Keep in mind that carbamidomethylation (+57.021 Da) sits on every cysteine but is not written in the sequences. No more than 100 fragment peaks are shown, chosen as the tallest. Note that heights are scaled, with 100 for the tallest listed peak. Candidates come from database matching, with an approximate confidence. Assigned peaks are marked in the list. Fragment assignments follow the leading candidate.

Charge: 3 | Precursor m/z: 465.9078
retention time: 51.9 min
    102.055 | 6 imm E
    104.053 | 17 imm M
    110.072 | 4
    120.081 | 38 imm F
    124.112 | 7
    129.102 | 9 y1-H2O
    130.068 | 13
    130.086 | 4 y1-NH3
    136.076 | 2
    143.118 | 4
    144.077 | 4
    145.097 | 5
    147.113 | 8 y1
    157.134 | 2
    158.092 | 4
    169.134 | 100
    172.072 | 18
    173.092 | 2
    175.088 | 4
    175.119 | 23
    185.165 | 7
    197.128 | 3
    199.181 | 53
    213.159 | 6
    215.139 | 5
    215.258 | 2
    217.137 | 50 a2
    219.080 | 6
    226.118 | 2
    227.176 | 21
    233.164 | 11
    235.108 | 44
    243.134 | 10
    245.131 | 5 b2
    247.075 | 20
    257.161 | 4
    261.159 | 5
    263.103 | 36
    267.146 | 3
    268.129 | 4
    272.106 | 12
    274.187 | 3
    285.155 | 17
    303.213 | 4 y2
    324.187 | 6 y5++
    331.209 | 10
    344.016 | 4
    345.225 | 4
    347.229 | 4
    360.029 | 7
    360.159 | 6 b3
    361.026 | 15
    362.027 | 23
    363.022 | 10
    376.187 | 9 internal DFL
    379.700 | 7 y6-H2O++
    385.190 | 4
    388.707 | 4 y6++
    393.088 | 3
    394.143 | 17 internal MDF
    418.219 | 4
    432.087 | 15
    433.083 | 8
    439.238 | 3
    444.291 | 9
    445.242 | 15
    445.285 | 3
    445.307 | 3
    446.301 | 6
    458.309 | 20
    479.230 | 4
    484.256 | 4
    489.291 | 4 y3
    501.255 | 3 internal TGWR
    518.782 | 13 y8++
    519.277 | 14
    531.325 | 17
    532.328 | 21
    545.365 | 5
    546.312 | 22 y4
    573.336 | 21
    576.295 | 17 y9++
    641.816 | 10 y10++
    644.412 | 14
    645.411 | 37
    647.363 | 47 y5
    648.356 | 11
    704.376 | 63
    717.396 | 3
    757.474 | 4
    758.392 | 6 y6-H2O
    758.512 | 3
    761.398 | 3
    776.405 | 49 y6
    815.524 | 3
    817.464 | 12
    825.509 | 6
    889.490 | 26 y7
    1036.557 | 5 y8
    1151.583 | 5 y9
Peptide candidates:
#1 LMDFLETGWRK (confident)
Mods: none
Elemental formula: C64H98N16O17S
Monoisotopic mass: 1394.7017 Da
Precursor error: -0.1 ppm
Backbone bonds with an ion: 10 of 10
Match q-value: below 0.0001
Protein match: Trehalase (FRAAL4527, Q0RH64)
Position in protein: 392-402
Protein's organism: Frankia alni
Residues the ladder does not order: none

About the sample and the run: Organism of origin: Frankia alni ACN14a. Experimental condition: strain: ACN14a. Digestion was done with trypsin. Mass spectrometer used: Q Exactive.